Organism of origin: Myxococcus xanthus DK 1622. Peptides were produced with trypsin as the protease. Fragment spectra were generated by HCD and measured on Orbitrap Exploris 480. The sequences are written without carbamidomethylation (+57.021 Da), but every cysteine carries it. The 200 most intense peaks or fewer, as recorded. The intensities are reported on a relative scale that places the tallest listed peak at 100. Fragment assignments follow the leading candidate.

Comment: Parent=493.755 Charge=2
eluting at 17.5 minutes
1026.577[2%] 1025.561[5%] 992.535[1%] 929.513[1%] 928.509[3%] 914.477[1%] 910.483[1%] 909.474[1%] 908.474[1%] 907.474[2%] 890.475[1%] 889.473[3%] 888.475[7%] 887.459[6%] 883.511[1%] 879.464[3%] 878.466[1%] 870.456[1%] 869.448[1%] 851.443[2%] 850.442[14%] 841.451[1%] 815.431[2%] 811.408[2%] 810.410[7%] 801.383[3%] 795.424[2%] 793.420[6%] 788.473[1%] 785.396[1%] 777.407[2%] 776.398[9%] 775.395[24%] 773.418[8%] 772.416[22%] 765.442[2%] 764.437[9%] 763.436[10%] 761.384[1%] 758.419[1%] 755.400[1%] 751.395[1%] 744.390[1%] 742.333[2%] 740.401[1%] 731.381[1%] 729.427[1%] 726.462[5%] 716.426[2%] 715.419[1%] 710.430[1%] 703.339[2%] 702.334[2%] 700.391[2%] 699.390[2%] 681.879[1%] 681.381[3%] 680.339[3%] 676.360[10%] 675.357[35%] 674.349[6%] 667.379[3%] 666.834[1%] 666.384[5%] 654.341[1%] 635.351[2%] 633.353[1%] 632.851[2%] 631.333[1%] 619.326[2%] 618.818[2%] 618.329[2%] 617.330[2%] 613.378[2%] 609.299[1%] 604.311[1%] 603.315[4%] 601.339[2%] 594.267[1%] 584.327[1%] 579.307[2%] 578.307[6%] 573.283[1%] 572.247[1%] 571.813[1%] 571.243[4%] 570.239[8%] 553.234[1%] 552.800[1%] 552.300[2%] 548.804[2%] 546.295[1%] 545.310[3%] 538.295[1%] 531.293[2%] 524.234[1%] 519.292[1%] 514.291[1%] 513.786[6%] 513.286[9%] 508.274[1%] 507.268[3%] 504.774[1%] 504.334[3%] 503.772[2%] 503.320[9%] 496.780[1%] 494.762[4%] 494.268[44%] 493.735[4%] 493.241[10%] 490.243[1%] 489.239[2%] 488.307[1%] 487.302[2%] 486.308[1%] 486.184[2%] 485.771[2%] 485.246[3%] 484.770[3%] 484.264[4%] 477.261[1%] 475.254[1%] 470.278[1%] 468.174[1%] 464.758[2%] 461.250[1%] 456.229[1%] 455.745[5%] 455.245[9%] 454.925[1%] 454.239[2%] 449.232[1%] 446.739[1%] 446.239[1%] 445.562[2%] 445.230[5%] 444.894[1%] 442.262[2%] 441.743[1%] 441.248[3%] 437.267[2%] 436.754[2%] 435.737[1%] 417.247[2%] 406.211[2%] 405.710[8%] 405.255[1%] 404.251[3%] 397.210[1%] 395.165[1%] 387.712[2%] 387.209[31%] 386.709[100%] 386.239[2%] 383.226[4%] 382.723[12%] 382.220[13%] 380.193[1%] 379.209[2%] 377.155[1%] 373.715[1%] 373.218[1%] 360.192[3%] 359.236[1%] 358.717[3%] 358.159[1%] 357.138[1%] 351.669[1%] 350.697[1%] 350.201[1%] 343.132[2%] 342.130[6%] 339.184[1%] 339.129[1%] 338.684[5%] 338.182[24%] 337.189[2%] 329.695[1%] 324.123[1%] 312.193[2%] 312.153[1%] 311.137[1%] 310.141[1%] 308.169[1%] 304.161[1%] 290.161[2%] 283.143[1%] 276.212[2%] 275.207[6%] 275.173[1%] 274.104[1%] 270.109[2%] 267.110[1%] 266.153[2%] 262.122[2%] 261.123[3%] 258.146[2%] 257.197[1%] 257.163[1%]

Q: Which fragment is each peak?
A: 507.268: y4, 578.307: y5, 675.357: y6, 338.182: y6^2+, 772.416: y7, 386.709: y7^2+, 312.153: b3, 609.299: b6-18, 485.246: parent-17^2+, 338.684: y6^2+ 13C, 339.184: y6^2+ 13C2, 387.209: y7^2+ 13C, 387.712: y7^2+ 13C2, 508.274: y4 13C, 579.307: y5 13C, 676.360: y6 13C, 773.418: y7 13C

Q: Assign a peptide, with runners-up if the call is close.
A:
1. DVPPAFQGR [very high]
Likely interfering peptide: SGPDELDPYVEKK, charge 3, m/z 492.91; its peaks: 275.207: y2, 357.138: b4, 404.251: y3, 486.184: b5, 503.320: y4, 666.384: y5, 763.436: y6, 878.466: y7